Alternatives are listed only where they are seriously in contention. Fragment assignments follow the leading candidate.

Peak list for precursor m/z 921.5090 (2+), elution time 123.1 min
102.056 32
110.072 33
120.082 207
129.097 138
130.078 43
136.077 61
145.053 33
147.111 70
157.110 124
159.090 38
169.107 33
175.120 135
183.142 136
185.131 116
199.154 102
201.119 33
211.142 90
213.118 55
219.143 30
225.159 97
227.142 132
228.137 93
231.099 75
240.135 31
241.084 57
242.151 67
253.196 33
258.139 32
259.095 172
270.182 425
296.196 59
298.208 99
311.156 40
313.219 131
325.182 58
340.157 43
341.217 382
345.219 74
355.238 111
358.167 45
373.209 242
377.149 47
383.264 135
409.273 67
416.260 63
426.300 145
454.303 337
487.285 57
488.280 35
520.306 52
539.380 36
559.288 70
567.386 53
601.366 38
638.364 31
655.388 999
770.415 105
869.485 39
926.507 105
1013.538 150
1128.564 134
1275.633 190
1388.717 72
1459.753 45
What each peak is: 655.39 -> y7 | 270.18 -> b3 | 454.30 -> b5 | 120.08 -> Imm-F | 1275.63 -> y13 | 1013.54 -> y11 | 175.12 -> y1 | 383.26 -> b4 | 1128.56 -> y12 | 157.11 -> y1-18 | 926.51 -> y10 | 770.42 -> y8 | 1388.72 -> y14 | 242.15 -> internal AGL | 416.26 -> y4 | 567.39 -> b6 | 1459.75 -> y15 | 869.49 -> y9 | 638.36 -> y7-17 | 240.14 -> internal PAA
Potential peptides:
1. GVIIAIFDSGVDPAAAGLR (0.99)
PTMs: none; Molecular formula: C83H136N22O25; Calculated mass: 1841.0047 Da; Precursor error: -0.7 ppm; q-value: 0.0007; Protein match: tripeptidyl-peptidase II (KY290_006768, A0ABQ7WHY8); Protein's organism: Solanum tuberosum

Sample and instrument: The sample analysed here came from Solanum tuberosum. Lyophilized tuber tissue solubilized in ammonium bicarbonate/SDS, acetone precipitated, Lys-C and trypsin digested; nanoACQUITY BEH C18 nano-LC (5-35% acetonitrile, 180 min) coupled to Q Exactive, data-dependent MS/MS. Experimental condition: material: tuber tissue. enzyme=trypsin. Acquisition instrument: Q Exactive.